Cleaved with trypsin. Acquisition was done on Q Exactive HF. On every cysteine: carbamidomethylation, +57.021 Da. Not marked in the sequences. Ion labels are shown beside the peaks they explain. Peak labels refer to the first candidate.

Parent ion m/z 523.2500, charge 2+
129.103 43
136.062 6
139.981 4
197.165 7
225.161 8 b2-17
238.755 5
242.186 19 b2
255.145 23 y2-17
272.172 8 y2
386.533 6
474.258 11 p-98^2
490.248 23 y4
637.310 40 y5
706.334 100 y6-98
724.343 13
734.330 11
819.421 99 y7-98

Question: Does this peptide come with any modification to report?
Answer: Yes, the peptide carries phosphorylation on S3.

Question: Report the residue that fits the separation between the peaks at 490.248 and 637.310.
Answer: The residue matching the gap of 147.062 is phenylalanine (F), residue mass 147.068.

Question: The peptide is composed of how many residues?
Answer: The peptide has 8 residues.

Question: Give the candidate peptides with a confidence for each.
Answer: KLS[Phospho]FSMPR
Reliability: firm

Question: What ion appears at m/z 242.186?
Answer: What appears at m/z 242.186 is b2, namely the first 2 residues (KL), charge 1+.